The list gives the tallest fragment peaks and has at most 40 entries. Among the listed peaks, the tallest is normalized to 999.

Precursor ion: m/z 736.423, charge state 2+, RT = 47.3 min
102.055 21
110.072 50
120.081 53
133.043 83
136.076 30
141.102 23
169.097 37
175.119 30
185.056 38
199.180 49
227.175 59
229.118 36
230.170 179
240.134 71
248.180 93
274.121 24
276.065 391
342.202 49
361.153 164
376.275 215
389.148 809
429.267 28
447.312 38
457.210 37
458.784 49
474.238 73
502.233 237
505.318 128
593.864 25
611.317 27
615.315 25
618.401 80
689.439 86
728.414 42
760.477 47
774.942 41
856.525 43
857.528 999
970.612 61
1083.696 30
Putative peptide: C[Carbamidomethyl]DILIPAAIEK[TMT6plex] (high)
Calculated mass: 1470.8319 Da; Cleavages seen: 9 of 10; Residues the ladder does not order: C1-D2
Peaks accounted for:
102.055 21 imm. E
110.072 50 ?
120.081 53 ?
133.043 83 a1
136.076 30 ?
141.102 23 int(PA-CO)
169.097 37 int(PA)
175.119 30 ?
185.056 38 ?
199.180 49 int(IL-CO)
227.175 59 int(IL)
229.118 36 int(DI)
230.170 179 cleaved tag
240.134 71 int(PAA)
248.180 93 ?
274.121 24 ?
276.065 391 b2
342.202 49 int(DIL)
361.153 164 a3
376.275 215 y1
389.148 809 b3
429.267 28 y6(2+)
447.312 38 ?
457.210 37 ?
458.784 49 ?
474.238 73 a4
502.233 237 b4
505.318 128 y2
593.864 25 ?
611.317 27 ?
615.315 25 b5
618.401 80 y3
689.439 86 y4
728.414 42 ?
760.477 47 y5
774.942 41 ?
856.525 43 ?
857.528 999 y6
970.612 61 y7
1083.696 30 y8

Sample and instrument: Derived from Eriocheir sinensis. Sample details: material: androgenic gland. Proteins were proteolysed with trypsin. These are HCD spectra acquired on Q Exactive HF.